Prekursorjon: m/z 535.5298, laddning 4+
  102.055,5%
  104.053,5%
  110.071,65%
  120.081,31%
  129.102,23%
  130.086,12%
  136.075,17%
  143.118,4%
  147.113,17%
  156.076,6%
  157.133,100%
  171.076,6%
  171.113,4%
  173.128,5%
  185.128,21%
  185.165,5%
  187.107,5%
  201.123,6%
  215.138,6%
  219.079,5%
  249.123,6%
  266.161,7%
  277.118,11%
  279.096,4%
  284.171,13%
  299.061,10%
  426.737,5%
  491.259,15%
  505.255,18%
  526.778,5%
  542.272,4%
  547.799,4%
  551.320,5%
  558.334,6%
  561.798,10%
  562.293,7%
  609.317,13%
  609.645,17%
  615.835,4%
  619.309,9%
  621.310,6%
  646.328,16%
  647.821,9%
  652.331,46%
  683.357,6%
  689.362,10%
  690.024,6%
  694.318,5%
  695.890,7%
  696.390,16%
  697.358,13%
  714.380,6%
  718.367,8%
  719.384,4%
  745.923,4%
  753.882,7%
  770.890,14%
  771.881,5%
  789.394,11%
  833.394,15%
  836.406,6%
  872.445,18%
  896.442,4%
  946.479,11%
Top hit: AIEIRSVETGHLDGVFMHK
Confidence: 99%
Other candidates: n/a
Mods: none | Formula: C94H151N27O28S | Precursor error: -1.9 ppm | Backbone bonds with an ion: 10 of 18 | Precursor neutral mass: 2138.090 Da | Order not fixed by the main ion series: I4-E8, T9-G10, G14-M17
Ion assignments:
  102.055,5% <imm E>
  104.053,5% <imm M>
  110.071,65% <imm H>
  120.081,31% <imm F>
  129.102,23% <y1-18>
  130.086,12% <y1-17>
  136.075,17% <unassigned>
  143.118,4% <unassigned>
  147.113,17% <y1>
  156.076,6% <unassigned>
  157.133,100% <a2>
  171.076,6% <unassigned>
  171.113,4% <unassigned>
  173.128,5% <unassigned>
  185.128,21% <b2>
  185.165,5% <unassigned>
  187.107,5% <internal SV>
  201.123,6% <unassigned>
  215.138,6% <unassigned>
  219.079,5% <unassigned>
  249.123,6% <unassigned>
  266.161,7% <y2-18>
  277.118,11% <unassigned>
  279.096,4% <unassigned>
  284.171,13% <y2>
  299.061,10% <unassigned>
  426.737,5% <unassigned>
  491.259,15% <unassigned>
  505.255,18% <unassigned>
  526.778,5% <unassigned>
  542.272,4% <y9^2+>
  547.799,4% <unassigned>
  551.320,5% <unassigned>
  558.334,6% <unassigned>
  561.798,10% <unassigned>
  562.293,7% <unassigned>
  609.317,13% <y16^3+>
  609.645,17% <unassigned>
  615.835,4% <unassigned>
  619.309,9% <b17^3+>
  621.310,6% <y11^2+>
  646.328,16% <unassigned>
  647.821,9% <unassigned>
  652.331,46% <y17^3+>
  683.357,6% <unassigned>
  689.362,10% <unassigned>
  690.024,6% <y18^3+>
  694.318,5% <unassigned>
  695.890,7% <unassigned>
  696.390,16% <unassigned>
  697.358,13% <unassigned>
  714.380,6% <unassigned>
  718.367,8% <y6>
  719.384,4% <unassigned>
  745.923,4% <unassigned>
  753.882,7% <unassigned>
  770.890,14% <unassigned>
  771.881,5% <unassigned>
  789.394,11% <unassigned>
  833.394,15% <y7>
  836.406,6% <unassigned>
  872.445,18% <unassigned>
  896.442,4% <unassigned>
  946.479,11% <y8>

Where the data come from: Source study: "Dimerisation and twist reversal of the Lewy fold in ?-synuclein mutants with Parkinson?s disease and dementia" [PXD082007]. Sample: Homo sapiens. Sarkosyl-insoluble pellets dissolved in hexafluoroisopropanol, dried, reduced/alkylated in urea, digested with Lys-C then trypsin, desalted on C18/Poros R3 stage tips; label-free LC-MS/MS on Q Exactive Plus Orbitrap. Recorded for this sample: material: brain; extract: sarkosyl-insoluble fraction; method: label-free LC-MS/MS, Q Exactive Plus. Digestion protease: trypsin. Fragmentation | HCD.